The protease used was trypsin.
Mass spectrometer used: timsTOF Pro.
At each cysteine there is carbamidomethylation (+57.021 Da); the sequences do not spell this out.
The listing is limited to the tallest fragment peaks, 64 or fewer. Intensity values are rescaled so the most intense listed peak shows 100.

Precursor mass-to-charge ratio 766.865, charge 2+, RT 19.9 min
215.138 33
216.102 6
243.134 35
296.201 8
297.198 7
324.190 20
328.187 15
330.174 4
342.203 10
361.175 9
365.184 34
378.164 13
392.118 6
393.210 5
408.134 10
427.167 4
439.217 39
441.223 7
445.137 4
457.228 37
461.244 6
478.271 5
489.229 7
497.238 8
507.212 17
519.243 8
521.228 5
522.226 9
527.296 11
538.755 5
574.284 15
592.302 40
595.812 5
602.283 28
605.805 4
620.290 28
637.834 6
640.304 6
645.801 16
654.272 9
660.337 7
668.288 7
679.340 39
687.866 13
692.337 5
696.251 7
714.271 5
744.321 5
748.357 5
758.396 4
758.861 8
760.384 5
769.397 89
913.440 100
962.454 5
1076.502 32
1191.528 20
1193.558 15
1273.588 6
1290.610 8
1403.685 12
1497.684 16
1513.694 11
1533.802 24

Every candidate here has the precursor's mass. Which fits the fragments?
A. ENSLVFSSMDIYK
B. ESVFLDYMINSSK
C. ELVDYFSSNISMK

Candidate C. Match counts for b and y ions: 1 for A, 2 for B and 15 for C.

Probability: 99%
Fragment matches: y8 at 913.440, y5 at 592.302, y6 at 679.340, b4-H2O at 439.217, b4 at 457.228, b2 at 243.134, y3 at 365.184, a2 at 215.138, y9 at 1076.502, b5-H2O at 602.283, b5 at 620.290, b3-H2O at 324.190, y10 at 1191.528, y11^2 at 645.801, int(LVD) at 328.187, int(VDY) at 378.164, y12 at 1403.685, b3 at 342.203, y11 at 1290.610, y11-NH3 at 1273.588, y4-NH3 at 461.244, y4 at 478.271, y9^2 at 538.755, y7-H2O at 748.357